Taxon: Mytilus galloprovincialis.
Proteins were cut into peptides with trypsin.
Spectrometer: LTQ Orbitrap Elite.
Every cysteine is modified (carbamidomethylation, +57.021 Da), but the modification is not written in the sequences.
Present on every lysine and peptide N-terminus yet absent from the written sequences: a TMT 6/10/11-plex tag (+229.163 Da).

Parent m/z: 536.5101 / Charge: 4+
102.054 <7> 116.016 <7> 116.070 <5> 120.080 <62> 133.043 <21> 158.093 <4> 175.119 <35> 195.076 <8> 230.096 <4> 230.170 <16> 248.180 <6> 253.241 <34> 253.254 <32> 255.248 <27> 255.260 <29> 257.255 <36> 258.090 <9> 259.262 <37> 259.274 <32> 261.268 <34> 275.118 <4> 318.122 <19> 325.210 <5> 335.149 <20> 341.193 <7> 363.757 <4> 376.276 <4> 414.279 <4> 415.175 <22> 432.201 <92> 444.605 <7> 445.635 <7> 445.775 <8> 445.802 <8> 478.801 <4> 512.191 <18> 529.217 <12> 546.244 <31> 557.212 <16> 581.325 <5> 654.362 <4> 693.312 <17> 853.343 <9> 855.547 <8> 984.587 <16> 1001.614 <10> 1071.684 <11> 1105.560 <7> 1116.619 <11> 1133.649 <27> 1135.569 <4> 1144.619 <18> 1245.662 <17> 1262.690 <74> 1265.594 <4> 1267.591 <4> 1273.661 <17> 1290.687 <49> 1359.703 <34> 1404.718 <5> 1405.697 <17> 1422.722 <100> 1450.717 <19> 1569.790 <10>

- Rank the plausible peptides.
  RKEECECFNPCR
Estimated probability: 99%

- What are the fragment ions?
  a7 1422.722; y3 432.201; a6 1262.690; Imm-F 120.080; b6 1290.687; y1 175.119; y4 546.244; y3-NH3 415.175; Imm-C(cam) 133.043; y2 335.149; y2-NH3 318.122; b7 1450.717; b5-NH3 1144.619; b6-NH3 1273.661; y5 693.312; b4-NH3 984.587; whole tag 230.170; y4-NH3 529.217; b4 1001.614; y6 853.343; b3-NH3 855.547; Imm-E 102.054; b5++ 581.325; b2-NH3++ 363.757; y1-NH3 158.093

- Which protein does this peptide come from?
  Uncharacterized protein (MGAL_10B019218, A0A8B6FS62), residues 11 to 22.

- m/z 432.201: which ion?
  Peak at m/z 432.201, assigned y3: the last 3 residues (PCR), charge 1+.

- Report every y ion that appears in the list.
  y1, y2, y3, y4, y5 and y6.